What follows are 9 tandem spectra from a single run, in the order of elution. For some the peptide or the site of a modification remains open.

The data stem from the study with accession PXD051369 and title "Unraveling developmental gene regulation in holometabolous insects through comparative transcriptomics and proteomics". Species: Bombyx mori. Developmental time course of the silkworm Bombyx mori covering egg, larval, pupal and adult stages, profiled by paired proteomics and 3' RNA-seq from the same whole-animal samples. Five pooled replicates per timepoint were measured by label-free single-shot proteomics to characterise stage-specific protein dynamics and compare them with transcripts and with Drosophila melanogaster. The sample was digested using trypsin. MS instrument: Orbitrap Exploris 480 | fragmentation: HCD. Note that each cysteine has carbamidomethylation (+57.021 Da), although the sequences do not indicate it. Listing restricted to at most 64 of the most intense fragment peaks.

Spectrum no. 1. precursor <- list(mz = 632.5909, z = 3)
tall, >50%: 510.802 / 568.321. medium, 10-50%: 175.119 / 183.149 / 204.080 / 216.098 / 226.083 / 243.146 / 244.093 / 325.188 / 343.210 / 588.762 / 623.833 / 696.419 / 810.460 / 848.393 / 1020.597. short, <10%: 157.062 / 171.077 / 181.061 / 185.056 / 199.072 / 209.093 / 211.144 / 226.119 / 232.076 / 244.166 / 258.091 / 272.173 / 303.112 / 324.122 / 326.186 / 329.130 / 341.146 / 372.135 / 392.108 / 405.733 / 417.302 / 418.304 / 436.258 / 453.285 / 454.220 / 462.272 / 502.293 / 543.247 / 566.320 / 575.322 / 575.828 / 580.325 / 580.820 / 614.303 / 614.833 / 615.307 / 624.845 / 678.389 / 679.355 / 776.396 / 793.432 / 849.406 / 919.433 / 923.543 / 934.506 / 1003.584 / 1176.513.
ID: CACAAADPCAPHAAHCR
Estimated confidence: 0.90
Mods: only the fixed ones | Elemental formula: C73H114N28O24S4 | Theoretical neutral mass: 1894.7444 Da | Neutral mass: 1894.751 Da
Interpreted peaks: 175.12 y1; 543.25 y4; 848.39 y7; 919.43 y8; 1176.51 y10; 588.76 y10^2; 232.08 b2; 392.11 b3; 204.08 a2
Probably mixed in: NEPINKPQPAR, charge 2, m/z 632.35; its peaks: 244.09 b2; 341.15 b3; 343.21 y3; 568.32 y5; 696.42 y6; 810.46 y7; 923.54 y8; 1020.60 y9

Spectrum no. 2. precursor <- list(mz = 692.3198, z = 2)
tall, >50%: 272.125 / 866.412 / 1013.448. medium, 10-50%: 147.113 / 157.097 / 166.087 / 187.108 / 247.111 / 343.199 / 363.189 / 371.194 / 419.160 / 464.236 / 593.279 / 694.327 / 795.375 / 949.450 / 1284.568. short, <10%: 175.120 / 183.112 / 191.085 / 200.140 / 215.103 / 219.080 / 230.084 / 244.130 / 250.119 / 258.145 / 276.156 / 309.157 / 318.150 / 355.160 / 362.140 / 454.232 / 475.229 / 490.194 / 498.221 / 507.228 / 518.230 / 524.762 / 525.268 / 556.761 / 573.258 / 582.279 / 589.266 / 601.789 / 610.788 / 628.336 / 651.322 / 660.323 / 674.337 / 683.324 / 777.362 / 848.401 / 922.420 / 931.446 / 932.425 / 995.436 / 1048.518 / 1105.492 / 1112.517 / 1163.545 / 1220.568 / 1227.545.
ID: VGDVM[Oxidation]ATTETSEK
Estimated confidence: 0.99
Mods: oxidation on M5 | Elemental formula: C55H94N14O25S | Theoretical neutral mass: 1382.6235 Da | Neutral mass: 1382.625 Da
Interpreted peaks: 147.11 y1; 276.16 y2; 363.19 y3; 464.24 y4; 593.28 y5; 694.33 y6; 795.38 y7; 866.41 y8; 1013.45 y9; 507.23 y9^2; 1112.52 y10; 556.76 y10^2; 1227.55 y11; 1284.57 y12; 157.10 b2; 272.13 b3; 371.19 b4; 518.23 b5; 589.27 b6; 258.15 y2-H2O; 777.36 y7-H2O; 848.40 y8-H2O; 949.45 y9-CH4SO; 995.44 y9-H2O; 475.23 y9-CH4SO^2; 498.22 y9-H2O^2; 1048.52 y10-CH4SO; 524.76 y10-CH4SO^2; 1163.55 y11-CH4SO; 1220.57 y12-CH4SO; 454.23 b5-CH4SO; 525.27 b6-CH4SO; 244.13 a3; 343.20 a4; 660.32 precursor-CH4SO^2; 187.11 int DV-CO; 191.09 int M[Oxidation]A-CO; 215.10 int DV; 219.08 int M[Oxidation]A; 247.11 int VM[Oxidation]; 318.15 int VM[Oxidation]A; 362.14 int DVM[Oxidation]; 419.16 int GDVM[Oxidation]

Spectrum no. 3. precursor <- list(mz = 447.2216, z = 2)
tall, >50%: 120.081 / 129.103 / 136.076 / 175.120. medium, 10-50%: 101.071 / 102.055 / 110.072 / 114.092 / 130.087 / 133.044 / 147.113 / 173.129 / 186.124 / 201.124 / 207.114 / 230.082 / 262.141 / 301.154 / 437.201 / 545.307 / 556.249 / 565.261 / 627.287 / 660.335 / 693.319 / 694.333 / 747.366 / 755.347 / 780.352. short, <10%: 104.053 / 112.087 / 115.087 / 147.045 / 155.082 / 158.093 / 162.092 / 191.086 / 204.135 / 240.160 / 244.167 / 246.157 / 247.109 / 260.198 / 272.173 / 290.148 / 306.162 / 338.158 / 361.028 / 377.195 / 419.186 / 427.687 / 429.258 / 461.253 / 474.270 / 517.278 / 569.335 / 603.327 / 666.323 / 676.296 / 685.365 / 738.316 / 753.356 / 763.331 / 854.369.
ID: LSQQMMR
Estimated confidence: 0.99
Mods: none | Elemental formula: C35H64N12O11S2 | Theoretical neutral mass: 892.4259 Da | Neutral mass: 892.429 Da
Interpreted peaks: 175.12 y1; 306.16 y2; 437.20 y3; 565.26 y4; 693.32 y5; 780.35 y6; 201.12 b2; 158.09 y1-NH3; 676.30 y5-NH3; 763.33 y6-NH3; 173.13 a2; 101.07 imm. Q; 104.05 imm. M; 112.09 imm. R-NH3

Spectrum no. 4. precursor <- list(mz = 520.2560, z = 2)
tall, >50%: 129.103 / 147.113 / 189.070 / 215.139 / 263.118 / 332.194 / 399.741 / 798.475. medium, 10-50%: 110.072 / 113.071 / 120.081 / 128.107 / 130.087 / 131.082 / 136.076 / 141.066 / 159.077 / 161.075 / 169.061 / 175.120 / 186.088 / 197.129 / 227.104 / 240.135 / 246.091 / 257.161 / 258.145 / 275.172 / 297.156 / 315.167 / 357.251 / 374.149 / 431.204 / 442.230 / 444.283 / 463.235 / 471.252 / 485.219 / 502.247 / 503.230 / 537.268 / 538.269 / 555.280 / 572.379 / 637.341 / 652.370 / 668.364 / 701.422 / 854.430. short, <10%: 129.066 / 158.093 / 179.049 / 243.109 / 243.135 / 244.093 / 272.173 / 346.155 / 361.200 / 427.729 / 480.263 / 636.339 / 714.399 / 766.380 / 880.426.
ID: ANGEIGHWR
Estimated confidence: 0.90
Mods: none | Elemental formula: C45H66N16O13 | Theoretical neutral mass: 1038.4995 Da | Neutral mass: 1038.497 Da
Interpreted peaks: 175.12 y1; 361.20 y2; 555.28 y4; 668.36 y5; 854.43 y7; 186.09 b2; 243.11 b3; 537.27 y4-H2O; 169.06 b2-NH3; 158.09 a2; 110.07 imm. H

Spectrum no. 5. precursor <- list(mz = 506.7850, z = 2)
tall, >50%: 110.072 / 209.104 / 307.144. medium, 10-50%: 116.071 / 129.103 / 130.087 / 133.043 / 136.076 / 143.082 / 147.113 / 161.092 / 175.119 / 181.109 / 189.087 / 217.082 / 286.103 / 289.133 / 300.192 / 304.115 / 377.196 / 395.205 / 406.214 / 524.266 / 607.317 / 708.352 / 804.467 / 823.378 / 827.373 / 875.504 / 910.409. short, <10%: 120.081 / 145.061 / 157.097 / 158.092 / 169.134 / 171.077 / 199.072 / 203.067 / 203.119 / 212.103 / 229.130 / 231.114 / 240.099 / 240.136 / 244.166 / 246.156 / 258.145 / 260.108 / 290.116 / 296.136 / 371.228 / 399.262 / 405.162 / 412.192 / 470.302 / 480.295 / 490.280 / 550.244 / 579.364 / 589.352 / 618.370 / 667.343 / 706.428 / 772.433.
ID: HASVIVVCK
Estimated confidence: 0.99
Mods: only the fixed ones | Elemental formula: C44H77N13O12S | Theoretical neutral mass: 1011.5535 Da | Neutral mass: 1011.555 Da
Interpreted peaks: 147.11 y1; 307.14 y2; 406.21 y3; 618.37 y5; 804.47 y7; 875.50 y8; 209.10 b2; 296.14 b3; 395.21 b4; 706.43 b7; 129.10 y1-H2O; 130.09 y1-NH3; 289.13 y2-H2O; 290.12 y2-NH3; 377.20 b4-H2O; 490.28 b5-H2O; 589.35 b6-H2O; 181.11 a2; 240.14 int ASV-H2O; 258.15 int ASV; 260.11 int VC; 300.19 int SVI; 371.23 int ASVI; 399.26 int SVIV; 110.07 imm. H; 133.04 imm. C(cam)

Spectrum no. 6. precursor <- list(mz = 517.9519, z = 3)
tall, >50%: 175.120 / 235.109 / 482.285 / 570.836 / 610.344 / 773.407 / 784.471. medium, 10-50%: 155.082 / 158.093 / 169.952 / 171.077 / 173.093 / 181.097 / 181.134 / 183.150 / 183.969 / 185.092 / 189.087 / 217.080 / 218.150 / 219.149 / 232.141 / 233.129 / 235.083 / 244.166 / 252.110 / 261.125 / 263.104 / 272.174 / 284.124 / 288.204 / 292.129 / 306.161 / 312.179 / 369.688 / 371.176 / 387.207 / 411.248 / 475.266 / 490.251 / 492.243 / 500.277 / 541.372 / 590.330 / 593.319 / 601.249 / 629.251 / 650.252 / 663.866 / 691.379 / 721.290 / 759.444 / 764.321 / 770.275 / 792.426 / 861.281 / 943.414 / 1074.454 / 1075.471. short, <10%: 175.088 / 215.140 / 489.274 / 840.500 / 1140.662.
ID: AGPGEPSDATKPIIAK
Estimated confidence: 0.90
Mods: none | Elemental formula: C68H114N18O23 | Theoretical neutral mass: 1550.8304 Da | Neutral mass: 1550.834 Da
Interpreted peaks: 218.15 y2; 541.37 y5; 1140.66 y11; 570.84 y11^2; 663.87 y13^2; 475.27 y14^3; 764.32 b9-H2O
Probably mixed in: DFYQAVHR, charge 2, m/z 518.26; its peaks: 175.12 y1; 263.10 b2; 312.18 y2; 411.25 y3; 482.29 y4; 610.34 y5; 773.41 y6

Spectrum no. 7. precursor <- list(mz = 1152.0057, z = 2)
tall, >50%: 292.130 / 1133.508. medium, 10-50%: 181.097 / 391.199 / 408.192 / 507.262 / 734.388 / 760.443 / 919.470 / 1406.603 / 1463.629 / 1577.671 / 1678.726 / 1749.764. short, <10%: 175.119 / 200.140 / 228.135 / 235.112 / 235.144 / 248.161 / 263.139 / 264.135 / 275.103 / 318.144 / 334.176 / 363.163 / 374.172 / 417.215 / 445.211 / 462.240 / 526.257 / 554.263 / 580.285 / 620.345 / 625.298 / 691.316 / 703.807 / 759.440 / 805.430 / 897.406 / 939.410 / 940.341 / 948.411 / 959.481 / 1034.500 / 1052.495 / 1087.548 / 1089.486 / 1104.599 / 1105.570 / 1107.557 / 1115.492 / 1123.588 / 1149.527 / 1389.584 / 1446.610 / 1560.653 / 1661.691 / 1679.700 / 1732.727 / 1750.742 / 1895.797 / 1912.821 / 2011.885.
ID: YQVYATNGPCDDNANIVCTK
Estimated confidence: 0.99
Mods: only the fixed ones | Elemental formula: C96H147N27O35S2 | Theoretical neutral mass: 2301.9994 Da | Neutral mass: 2301.997 Da
Interpreted peaks: 248.16 y2; 408.19 y3; 507.26 y4; 620.35 y5; 734.39 y6; 805.43 y7; 919.47 y8; 1034.50 y9; 1149.53 y10; 1406.60 y12; 703.81 y12^2; 1463.63 y13; 1577.67 y14; 1678.73 y15; 1749.76 y16; 1912.82 y17; 2011.89 y18; 292.13 b2; 391.20 b3; 554.26 b4; 625.30 b5; 897.41 b8; 1389.58 y12-NH3; 1446.61 y13-NH3; 1560.65 y14-NH3; 1661.69 y15-NH3; 1732.73 y16-NH3; 948.41 y17-NH3^2; 275.10 b2-NH3; 374.17 b3-NH3; 264.14 a2; 200.14 int QV-CO; 228.14 int QV; 235.14 int VY-CO; 263.14 int VY; 334.18 int VYA

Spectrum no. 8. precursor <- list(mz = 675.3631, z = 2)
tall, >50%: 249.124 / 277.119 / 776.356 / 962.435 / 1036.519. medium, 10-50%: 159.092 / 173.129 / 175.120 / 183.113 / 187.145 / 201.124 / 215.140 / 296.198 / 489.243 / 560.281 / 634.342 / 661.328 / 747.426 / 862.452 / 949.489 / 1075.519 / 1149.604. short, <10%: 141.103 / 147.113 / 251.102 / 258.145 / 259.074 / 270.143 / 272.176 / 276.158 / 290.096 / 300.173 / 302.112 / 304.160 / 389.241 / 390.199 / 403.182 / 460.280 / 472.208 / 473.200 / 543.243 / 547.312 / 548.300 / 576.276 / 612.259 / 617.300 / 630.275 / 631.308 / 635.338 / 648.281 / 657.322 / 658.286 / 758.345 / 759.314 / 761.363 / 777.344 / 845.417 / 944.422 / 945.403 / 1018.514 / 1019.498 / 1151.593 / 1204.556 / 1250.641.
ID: VTLSSDLSSALEK
Estimated confidence: 0.99
Mods: none | Elemental formula: C57H100N14O23 | Theoretical neutral mass: 1348.7086 Da | Neutral mass: 1348.712 Da
Interpreted peaks: 147.11 y1; 276.16 y2; 389.24 y3; 460.28 y4; 547.31 y5; 634.34 y6; 747.43 y7; 862.45 y8; 949.49 y9; 1036.52 y10; 1149.60 y11; 1250.64 y12; 201.12 b2; 258.15 y2-H2O; 1018.51 y10-H2O; 1019.50 y10-NH3; 183.11 b2-H2O; 296.20 b3-H2O; 173.13 a2; 403.18 int LSSD
Probably mixed in: FEIWDTAGQER, charge 2, m/z 676.32; its peaks: 175.12 y1; 277.12 b2; 304.16 y2; 489.24 y4; 560.28 y5; 661.33 y6; 776.36 y7; 962.44 y8; 1075.52 y9; 1204.56 y10

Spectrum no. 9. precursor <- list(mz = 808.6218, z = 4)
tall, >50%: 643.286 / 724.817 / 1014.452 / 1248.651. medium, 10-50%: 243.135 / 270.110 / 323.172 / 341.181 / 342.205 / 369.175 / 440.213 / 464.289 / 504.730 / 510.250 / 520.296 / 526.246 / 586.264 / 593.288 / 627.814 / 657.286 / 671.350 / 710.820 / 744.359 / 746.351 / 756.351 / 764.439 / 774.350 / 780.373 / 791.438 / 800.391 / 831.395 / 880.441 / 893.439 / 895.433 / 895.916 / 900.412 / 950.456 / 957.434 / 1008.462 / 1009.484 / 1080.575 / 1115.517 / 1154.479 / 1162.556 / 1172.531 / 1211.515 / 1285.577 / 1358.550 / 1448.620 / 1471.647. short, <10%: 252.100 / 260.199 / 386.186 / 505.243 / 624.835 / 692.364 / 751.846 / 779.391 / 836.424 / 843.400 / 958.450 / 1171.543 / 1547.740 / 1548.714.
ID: FTHLQHDEYNYVIEVNNTGGGSVMGM[Oxidation]FR
Estimated confidence: 0.55
Other candidates: FTHLQHDEYNYVIEVNNTGGGSVM[Oxidation]GMFR (0.40)
Localization is not certain.
Neutral mass: 3230.458 Da
Interpreted peaks (first sequence): 526.25 y4; 657.29 y5; 756.35 y6; 843.40 y7; 900.41 y8; 957.43 y9; 1014.45 y10; 1115.52 y11; 386.19 b3; 440.21 b7^2; 1008.46 b8; 504.73 b8^2; 586.26 b9^2; 1285.58 b10; 643.29 b10^2; 1448.62 b11; 724.82 b11^2; 774.35 b12^2; 593.29 y5-CH4SO; 779.39 y7-CH4SO; 950.46 y10-CH4SO; 1211.52 y12-H2O; 1154.48 b9-NH3; 243.14 int IE; 342.21 int VIE